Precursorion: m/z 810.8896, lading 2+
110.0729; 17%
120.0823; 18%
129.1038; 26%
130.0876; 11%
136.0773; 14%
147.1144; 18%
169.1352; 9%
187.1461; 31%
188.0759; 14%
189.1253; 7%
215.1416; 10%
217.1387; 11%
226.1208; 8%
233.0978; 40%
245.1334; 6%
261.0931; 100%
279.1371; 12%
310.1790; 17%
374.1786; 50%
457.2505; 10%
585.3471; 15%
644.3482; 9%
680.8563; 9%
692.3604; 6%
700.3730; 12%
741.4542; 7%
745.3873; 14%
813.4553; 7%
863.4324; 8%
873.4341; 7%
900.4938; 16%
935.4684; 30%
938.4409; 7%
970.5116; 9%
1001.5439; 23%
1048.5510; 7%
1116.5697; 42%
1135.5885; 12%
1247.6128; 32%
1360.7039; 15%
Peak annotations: b(2) at 261.0931; b(3) at 374.1786; y(9) at 1116.5697; a(2) at 233.0978; y(10) at 1247.6128; y(1)-18 at 129.1038; y(8) at 1001.5439; y(1) at 147.1144; immonium F at 120.0823; y(2) at 310.1790; y(7) at 900.4938; y(4) at 585.3471; y(11) at 1360.7039; immonium Y at 136.0773; y(5) at 700.3730; y(1)-17 at 130.0876; int(LM-28) at 217.1387; y(3) at 457.2505; y(11)^2 at 680.8563; y(6) at 813.4553; int(LM) at 245.1334
Possible sequences:
1. MELMDTSLDKFYK: almost certain, 99%
Molecular formula: C72H113N15O23S2
Calculated monoisotopic mass: 1619.7575 Da
Precursor mass error: +4.4 ppm
Protein match: Dual specificity mitogen-activated protein kinase kinase 6 (MAP2K6, P52564)
Position in protein: 129-141
Protein's organism: Homo sapiens
Neutral mass: 1619.765 Da

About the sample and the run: Organism of origin: Homo sapiens. Fragmentation: HCD.